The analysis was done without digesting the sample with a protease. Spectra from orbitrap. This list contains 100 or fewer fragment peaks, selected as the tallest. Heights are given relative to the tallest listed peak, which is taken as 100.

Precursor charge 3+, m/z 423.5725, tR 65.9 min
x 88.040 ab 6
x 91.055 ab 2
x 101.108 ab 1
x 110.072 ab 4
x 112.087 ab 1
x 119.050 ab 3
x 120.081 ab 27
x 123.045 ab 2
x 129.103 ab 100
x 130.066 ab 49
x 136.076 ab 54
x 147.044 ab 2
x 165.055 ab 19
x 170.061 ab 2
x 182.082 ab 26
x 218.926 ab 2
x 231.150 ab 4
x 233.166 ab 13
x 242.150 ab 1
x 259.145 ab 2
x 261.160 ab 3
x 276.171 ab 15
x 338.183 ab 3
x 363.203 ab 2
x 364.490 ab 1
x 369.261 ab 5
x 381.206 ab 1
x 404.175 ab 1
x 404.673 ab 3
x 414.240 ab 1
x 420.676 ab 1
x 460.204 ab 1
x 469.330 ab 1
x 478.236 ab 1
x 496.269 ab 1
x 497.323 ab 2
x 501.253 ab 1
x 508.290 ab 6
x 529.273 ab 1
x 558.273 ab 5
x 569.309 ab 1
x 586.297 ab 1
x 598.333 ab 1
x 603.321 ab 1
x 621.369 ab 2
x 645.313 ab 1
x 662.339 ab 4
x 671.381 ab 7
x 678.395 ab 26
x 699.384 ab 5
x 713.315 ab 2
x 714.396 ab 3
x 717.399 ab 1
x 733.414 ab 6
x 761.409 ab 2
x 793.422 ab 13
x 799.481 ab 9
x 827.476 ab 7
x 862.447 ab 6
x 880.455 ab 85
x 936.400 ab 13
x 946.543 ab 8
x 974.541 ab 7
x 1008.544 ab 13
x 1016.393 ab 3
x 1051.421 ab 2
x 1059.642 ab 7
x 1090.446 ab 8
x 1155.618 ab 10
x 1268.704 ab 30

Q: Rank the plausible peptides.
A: IFKSDGLRGLY
Confidence: 99%

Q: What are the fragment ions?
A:
88.040: D immonium
101.108: K immonium
112.087: R-NH3 immonium
120.081: F immonium
136.076: Y immonium
182.082: y1
233.166: a2
261.160: b2
276.171: internal FK
363.203: internal FKS
496.269: y9-NH3++
508.290: y4
569.309: y10-H2O++
621.369: y5
678.395: y6
793.422: y7
862.447: y8-H2O
880.455: y8
946.543: a9
974.541: b9
1008.544: y9
1155.618: y10
1268.704: p

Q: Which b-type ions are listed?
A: b2 and b9.

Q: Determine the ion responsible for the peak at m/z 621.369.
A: m/z 621.369 = y5; the last 5 residues (LRGLY), charge 1+.

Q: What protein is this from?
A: ADP/ATP translocase 1 (SLC25A4, P12235), residues 164 to 174.